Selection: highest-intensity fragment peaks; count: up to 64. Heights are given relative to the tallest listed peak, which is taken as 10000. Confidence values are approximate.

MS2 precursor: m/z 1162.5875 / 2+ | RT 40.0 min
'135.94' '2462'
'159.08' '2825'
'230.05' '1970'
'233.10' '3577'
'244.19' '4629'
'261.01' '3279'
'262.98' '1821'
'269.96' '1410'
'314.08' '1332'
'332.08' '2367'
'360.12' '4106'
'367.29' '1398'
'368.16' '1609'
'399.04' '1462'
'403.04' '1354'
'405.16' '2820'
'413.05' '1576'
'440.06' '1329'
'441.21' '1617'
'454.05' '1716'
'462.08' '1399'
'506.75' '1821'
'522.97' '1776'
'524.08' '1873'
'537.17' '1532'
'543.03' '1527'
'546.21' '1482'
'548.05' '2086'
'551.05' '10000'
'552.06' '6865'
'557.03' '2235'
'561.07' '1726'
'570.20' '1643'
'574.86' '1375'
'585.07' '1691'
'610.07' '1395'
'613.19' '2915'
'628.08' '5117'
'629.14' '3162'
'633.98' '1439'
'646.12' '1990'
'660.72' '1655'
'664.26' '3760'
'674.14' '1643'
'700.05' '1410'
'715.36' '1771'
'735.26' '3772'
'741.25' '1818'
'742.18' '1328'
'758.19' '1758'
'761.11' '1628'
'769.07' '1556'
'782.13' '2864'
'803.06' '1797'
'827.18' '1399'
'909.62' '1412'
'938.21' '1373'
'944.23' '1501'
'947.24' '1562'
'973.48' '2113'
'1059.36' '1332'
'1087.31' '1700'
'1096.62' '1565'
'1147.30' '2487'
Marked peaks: 367.29 y3; 454.05 y4; 551.05 y5; 664.26 y6; 735.26 y7; 769.07 y14++; 230.05 b2; 561.07 b5; 674.14 b6; 543.03 b5-H2O; 827.18 b8-H2O; 1087.31 b10-H2O; 646.12 a6 or y6-H2O; 135.94 immonium Y
Best candidate: TQDSEINGFIEELIALPSGYK
Confidence: 99%
Modifications: none
Monoisotopic mass: 2323.1584 Da
Precursor error: +0.9 ppm
Share of listed intensity explained: 26%
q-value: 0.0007
Observed mass: 2323.160 Da
Residues the ladder does not order: T1-Q2, D3-E5, G8-I14, G19-K21

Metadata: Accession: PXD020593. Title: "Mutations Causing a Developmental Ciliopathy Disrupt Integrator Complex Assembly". Organisms in this study: Drosophila melanogaster and Homo sapiens. Conditions of this sample: strain: S2. The peptides result from digestion with trypsin. Acquisition was done on Orbitrap Fusion. Fragment masses are of low resolution, good to about 0.5 m/z.